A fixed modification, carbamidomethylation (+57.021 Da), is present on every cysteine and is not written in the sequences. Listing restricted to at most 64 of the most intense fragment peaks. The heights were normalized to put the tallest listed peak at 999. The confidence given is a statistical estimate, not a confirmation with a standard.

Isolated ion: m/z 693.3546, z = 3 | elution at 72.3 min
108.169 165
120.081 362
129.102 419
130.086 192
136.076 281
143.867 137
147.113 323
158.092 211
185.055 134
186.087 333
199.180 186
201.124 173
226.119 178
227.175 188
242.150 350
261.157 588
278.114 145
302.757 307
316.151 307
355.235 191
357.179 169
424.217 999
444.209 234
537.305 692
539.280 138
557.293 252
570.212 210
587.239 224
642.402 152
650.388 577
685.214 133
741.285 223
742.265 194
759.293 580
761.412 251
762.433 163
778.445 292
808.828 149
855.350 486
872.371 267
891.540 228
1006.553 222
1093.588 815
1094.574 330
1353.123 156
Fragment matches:
147.113  y1 +K
261.157  y2 +N
424.217  y3 +Y
537.305  y4 +I
650.388  y5 +L
778.445  y6 +Q
891.540  y7 +L
1006.553  y8 +D
1093.588  y9 +S
186.087  b2 +NA
587.239  b6
759.293  b8 +GD
872.371  b9 +L
129.102  y1-H2O
130.086  y1-NH3
761.412  y6-NH3
570.212  b6-NH3
741.285  b8-H2O
742.265  b8-NH3
855.350  b9-NH3
158.092  a2
199.180  int LI-CO
201.124  int IS
227.175  int LI
242.150  int LQ
278.114  int YN
316.151  int ISD
355.235  int LQL
357.179  int DLQ
444.209  int SDLQ
136.076  imm. Y
Peptide call: NATDNAGDLISDLQLIYNK [0.99]
Precursor neutral mass: 2077.042 Da

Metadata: Digestion protease: trypsin.